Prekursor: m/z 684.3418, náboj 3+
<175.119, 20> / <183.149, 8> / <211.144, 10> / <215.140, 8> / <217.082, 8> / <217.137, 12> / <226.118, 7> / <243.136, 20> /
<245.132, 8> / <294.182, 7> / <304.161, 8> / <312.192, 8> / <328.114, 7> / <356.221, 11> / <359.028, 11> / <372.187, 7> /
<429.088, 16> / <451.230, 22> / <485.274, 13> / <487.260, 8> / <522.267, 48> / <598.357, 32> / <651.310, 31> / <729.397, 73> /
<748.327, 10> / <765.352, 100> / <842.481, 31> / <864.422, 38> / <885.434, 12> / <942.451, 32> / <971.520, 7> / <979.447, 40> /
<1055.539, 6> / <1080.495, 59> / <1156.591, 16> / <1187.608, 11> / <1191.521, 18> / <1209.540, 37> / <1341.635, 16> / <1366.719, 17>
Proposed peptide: NKELLMIETDVNEAFER
Match confidence: very strong, 99%
Modified residues: none
Chemical formula: C88H143N23O31S
Theoretical neutral mass: 2050.0041 Da
Precursor mass error: -0.3 ppm
Protein's organism: Nitrososphaera viennensis
Residues whose order the peaks leave open: N1-E3
Explained peaks:
<175.119, 20> = y1+ / <183.149, 8> = unknown / <211.144, 10> = unknown / <215.140, 8> = unknown / <217.082, 8> = internal TD / <217.137, 12> = internal LM-CO / <226.118, 7> = y3++ / <243.136, 20> = b4++ /
<245.132, 8> = internal LM / <294.182, 7> = unknown / <304.161, 8> = y2+ / <312.192, 8> = unknown / <328.114, 7> = unknown / <356.221, 11> = internal ELL / <359.028, 11> = unknown / <372.187, 7> = b3+ /
<429.088, 16> = unknown / <451.230, 22> = y3+ / <485.274, 13> = b4+ / <487.260, 8> = internal ELLM / <522.267, 48> = y4+ / <598.357, 32> = b5+ / <651.310, 31> = y5+ / <729.397, 73> = b6+ /
<748.327, 10> = y6-NH3+ / <765.352, 100> = y6+ / <842.481, 31> = b7+ / <864.422, 38> = y7+ / <885.434, 12> = unknown / <942.451, 32> = unknown / <971.520, 7> = b8+ / <979.447, 40> = y8+ /
<1055.539, 6> = b9-NH3+ / <1080.495, 59> = y9+ / <1156.591, 16> = unknown / <1187.608, 11> = b10+ / <1191.521, 18> = y10-H2O+ / <1209.540, 37> = y10+ / <1341.635, 16> = unknown / <1366.719, 17> = unknown

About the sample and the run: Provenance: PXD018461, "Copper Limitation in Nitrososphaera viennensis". organism=Nitrososphaera viennensis EN76. Sample details: strain: EN76; material: cells; treatment: copper limitation (TETA chelator); time: 13 days; extract: TRIzol protein extract. Proteins were proteolysed with trypsin. Acquired on Q Exactive Plus. Fragments with a clear isotope pattern were recalculated as singly charged ions.